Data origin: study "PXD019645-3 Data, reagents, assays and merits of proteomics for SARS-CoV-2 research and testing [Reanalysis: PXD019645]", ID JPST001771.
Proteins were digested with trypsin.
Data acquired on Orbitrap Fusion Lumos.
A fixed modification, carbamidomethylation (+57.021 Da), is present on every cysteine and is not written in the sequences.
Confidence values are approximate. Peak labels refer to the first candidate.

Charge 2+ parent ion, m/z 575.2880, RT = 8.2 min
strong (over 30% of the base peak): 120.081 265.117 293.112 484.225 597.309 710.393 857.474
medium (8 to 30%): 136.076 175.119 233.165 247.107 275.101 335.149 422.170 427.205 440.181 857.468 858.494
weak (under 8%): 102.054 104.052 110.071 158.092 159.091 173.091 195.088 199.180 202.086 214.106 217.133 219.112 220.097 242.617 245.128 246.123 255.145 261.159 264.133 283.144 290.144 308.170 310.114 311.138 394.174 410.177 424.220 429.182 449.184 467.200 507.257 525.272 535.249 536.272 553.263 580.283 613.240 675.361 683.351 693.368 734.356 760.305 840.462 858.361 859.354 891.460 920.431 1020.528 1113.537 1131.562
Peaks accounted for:
m/z 597.309: y5
m/z 484.225: y4
m/z 710.393: y6
m/z 265.117: a2
m/z 293.112: b2
m/z 120.081: F immonium
m/z 440.181: b3
m/z 422.170: b3-18
m/z 175.119: y1
m/z 136.076: Y immonium
m/z 233.165: internal FL-28
m/z 275.101: b2-18
m/z 427.205: y3
m/z 857.468: y7
m/z 261.159: internal FL
m/z 467.200: y4-17
m/z 1020.528: y8
m/z 311.138: internal YF
m/z 580.283: y5-17
m/z 290.144: y2
m/z 283.144: internal YF-28
m/z 553.263: b4
m/z 693.368: y6-17
m/z 535.249: b4-18
m/z 195.088: internal GH
m/z 242.617: y4^2+
m/z 424.220: internal YFL
m/z 110.071: H immonium
m/z 102.054: a1
m/z 310.114: internal GHD
m/z 525.272: a4
m/z 410.177: y3-17
m/z 308.170: internal IGH
m/z 158.092: y1-17
Proposed sequence: EYFLIGHDR
How sure: 0.99
Lower-ranked matches: none in contention
Modified residues: none | Elemental formula: C53H76N14O15 | Calculated mass: 1148.5615 Da | Explained intensity: 77% | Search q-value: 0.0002 | Order not fixed by the main ion series: none